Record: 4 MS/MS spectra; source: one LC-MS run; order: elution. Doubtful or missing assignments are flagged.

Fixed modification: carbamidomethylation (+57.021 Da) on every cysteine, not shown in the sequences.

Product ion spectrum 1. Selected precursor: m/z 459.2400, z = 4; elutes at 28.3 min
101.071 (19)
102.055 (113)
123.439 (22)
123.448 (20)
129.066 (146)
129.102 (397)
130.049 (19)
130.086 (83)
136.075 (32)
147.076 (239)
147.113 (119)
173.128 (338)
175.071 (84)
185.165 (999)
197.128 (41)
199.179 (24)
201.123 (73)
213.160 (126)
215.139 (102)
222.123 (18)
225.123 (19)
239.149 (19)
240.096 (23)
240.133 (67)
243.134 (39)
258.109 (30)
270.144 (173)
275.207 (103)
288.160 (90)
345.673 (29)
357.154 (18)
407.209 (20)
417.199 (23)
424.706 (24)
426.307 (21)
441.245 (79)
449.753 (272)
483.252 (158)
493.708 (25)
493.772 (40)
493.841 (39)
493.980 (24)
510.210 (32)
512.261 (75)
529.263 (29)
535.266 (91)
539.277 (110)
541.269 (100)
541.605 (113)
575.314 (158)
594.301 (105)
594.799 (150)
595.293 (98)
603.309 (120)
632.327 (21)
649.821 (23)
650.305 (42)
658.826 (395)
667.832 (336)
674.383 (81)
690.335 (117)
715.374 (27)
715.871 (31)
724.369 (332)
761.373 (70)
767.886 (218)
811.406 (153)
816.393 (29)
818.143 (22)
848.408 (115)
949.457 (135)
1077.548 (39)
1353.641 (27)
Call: VISSIEQKTSADGNEKK
Match confidence: fairly high
Next best: none
Species: Homo sapiens
Neutral mass: 1832.931 Da
Assigned peaks: 101.071 imm Q; 102.055 imm E; 129.102 y1-H2O; 130.086 y1-NH3; 147.076 int(SS-CO); 147.113 y1; 173.128 int(IS-CO); 175.071 int(SS); 185.165 a2; 201.123 int(IS); 213.160 b2; 215.139 int(IE-CO); 225.123 int(IE-H2O); 240.096 int(EQ-H2O); 243.134 int(IE); 258.109 int(EQ); 275.207 y2; 288.160 y5++; 345.673 y6++; 417.199 int(SSIE); 424.706 y8++; 483.252 y13+++; 493.772 b9++; 512.261 y14+++; 539.277 y10++; 541.269 y15+++; 541.605 y15+++ isotope; 575.314 y5; 594.301 y11-H2O++; 594.799 y11-NH3++; 603.309 y11++; 649.821 b13-H2O++; 658.826 b13++; 667.832 y12++; 690.335 y6; 715.374 y13-H2O++; 715.871 y13-H2O++ isotope; 724.369 y13++; 761.373 y7; 767.886 y14++; 811.406 y15++; 848.408 y8; 949.457 y9; 1077.548 y10

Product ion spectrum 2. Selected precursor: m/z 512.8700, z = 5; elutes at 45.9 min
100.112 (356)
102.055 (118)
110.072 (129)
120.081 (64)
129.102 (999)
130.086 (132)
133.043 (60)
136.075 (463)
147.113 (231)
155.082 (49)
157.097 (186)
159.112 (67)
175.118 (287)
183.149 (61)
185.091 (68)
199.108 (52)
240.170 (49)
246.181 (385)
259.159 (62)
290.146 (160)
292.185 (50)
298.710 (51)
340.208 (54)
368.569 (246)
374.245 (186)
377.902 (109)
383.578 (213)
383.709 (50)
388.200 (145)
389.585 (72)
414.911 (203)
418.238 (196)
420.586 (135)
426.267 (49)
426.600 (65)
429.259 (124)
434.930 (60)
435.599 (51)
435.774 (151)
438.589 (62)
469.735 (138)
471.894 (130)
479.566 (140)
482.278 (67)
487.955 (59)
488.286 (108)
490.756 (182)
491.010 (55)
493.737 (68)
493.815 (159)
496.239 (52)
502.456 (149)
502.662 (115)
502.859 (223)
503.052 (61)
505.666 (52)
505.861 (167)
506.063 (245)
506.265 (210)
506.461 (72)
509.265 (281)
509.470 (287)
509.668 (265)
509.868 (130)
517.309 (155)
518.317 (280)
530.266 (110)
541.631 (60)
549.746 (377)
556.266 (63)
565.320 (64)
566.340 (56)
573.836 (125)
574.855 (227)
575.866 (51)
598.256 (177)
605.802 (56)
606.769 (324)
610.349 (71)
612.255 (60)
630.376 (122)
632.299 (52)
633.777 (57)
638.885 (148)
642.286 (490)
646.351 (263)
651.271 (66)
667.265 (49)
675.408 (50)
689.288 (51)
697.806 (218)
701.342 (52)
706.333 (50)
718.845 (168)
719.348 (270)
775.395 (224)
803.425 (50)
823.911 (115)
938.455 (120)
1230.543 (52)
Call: KKLTGIKHELQANCYEEVKDR isolated at M+1
Match confidence: low
Next best: KKLTGIKHELQ(deam)ANCYEEVKDR [very low]
Species: Homo sapiens
Neutral mass: 2559.314 Da (M+1 peak)
Assigned peaks (first sequence): 102.055 imm E; 110.072 imm H; 129.102 b2++; 133.043 imm C(cam); 136.075 imm Y; 175.118 y1; 240.170 b2-NH3; 259.159 y4++; 290.146 y2; 383.578 b10+++; 388.200 y6++; 418.238 y3; 426.267 b11+++; 426.600 b11+++ isotope; 469.735 y7++; 487.955 b13+++; 488.286 b13+++ isotope; 509.265 prec-NH3^5; 509.470 prec-NH3^5 isotope; 509.668 prec-NH3^5 2nd isotope; 509.868 prec-NH3^5 3rd isotope; 517.309 y4; 518.317 b9++; 549.746 y8++; 566.340 b10-NH3++; 574.855 b10++; 598.256 y9-NH3++; 606.769 y9++; 630.376 b11-NH3++; 633.777 y10-NH3++; 638.885 b11++; 642.286 y10++; 646.351 y5; 697.806 y11-NH3++; 775.395 y6; 938.455 y7

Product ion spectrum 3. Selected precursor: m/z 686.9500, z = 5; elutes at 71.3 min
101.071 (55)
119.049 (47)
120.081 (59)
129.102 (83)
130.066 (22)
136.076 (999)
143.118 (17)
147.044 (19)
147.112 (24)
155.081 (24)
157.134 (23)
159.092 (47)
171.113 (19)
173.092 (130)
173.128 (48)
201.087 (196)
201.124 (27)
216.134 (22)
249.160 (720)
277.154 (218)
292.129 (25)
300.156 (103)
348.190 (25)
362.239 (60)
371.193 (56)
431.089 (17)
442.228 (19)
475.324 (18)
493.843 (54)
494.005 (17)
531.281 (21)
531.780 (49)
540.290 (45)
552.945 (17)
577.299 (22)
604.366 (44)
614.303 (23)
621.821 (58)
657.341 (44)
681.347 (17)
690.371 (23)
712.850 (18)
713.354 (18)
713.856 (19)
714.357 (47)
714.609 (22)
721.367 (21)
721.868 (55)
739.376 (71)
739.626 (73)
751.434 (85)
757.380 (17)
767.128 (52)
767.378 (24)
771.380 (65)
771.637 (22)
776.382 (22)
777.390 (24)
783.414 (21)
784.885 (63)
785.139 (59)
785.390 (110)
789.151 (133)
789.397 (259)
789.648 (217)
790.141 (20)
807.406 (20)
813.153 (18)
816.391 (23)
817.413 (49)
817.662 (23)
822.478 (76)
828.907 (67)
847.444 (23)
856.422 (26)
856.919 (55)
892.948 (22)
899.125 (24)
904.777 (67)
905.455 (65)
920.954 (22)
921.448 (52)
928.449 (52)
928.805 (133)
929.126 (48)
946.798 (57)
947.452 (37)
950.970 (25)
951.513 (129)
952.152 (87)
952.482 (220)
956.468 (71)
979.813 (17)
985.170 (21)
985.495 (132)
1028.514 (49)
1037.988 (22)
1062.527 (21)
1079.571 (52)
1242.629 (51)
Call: YLAEVAAGDDKKGIVDQSQQAYQEAFEISKK isolated at M+1
Match confidence: fairly high
Next best: none
Species: Homo sapiens
Neutral mass: 3429.714 Da (M+1 peak)
Assigned peaks: 101.071 imm Q; 120.081 imm F; 129.102 y1-H2O; 136.076 imm Y; 143.118 int(VA-CO); 147.112 y1; 171.113 int(VA); 173.092 int(AE-CO); 173.128 int(IS-CO); 201.087 int(AE); 201.124 int(IS); 216.134 int(SK); 249.160 a2; 277.154 b2; 292.129 int(YQ); 300.156 int(AEV); 348.190 b3; 362.239 y3; 371.193 int(AEVA); 475.324 y4; 531.281 y9-H2O++; 531.780 y9-NH3++; 540.290 y9++; 552.945 y14+++; 604.366 y5; 621.821 y10++; 657.341 y11++; 712.850 y12-NH3++; 713.354 y12-NH3++ isotope; 713.856 y12-NH3++ 2nd isotope; 721.367 y12++; 721.868 y12++ isotope; 751.434 y6; 757.380 b8-H2O; 785.390 y13++; 822.478 y7; 828.907 y14++; 847.444 y22+++; 892.948 y15++; 904.777 y24+++; 951.513 y8; 952.152 y26+++; 952.482 y26+++ isotope; 985.170 y27+++; 1079.571 y9; 1242.629 y10

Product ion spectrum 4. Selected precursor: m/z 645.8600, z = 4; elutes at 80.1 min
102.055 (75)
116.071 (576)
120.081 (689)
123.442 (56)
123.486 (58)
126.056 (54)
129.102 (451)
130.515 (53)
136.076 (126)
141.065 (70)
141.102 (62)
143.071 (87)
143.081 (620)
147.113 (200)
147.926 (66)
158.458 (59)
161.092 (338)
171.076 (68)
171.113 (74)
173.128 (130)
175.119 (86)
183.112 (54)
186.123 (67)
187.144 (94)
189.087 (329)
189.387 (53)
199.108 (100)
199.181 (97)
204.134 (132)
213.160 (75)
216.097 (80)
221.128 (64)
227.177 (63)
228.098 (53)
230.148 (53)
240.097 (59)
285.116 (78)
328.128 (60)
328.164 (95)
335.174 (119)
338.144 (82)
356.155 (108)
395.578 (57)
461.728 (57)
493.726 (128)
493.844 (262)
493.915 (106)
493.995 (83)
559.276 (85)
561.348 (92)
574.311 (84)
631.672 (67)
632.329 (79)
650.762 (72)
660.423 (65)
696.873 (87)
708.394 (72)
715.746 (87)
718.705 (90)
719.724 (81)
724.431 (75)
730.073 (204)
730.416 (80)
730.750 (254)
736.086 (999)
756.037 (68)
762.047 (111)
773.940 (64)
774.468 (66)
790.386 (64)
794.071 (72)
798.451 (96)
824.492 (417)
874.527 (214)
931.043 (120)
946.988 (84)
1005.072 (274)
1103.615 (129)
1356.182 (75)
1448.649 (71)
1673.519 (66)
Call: STGGAPTFNVTVTKTDKTLVLLMGK isolated at M+1
Match confidence: fairly high
Next best: none
Species: Homo sapiens
Neutral mass: 2579.411 Da (M+1 peak)
Assigned peaks: 120.081 imm F; 129.102 y1-H2O; 147.113 y1; 161.092 a2; 171.076 b2-H2O; 186.123 y2-H2O; 189.087 b2; 204.134 y2; 216.097 int(TGG); 228.098 b3-H2O; 285.116 b4-H2O; 335.174 y3; 356.155 b5-H2O; 561.348 y5; 724.431 y13++; 736.086 y20+++; 824.492 y15++; 931.043 y17++; 1103.615 y20++

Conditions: The biological source of the sample is Homo sapiens. Proteins were digested with trypsin. The peptide ions were fragmented by HCD.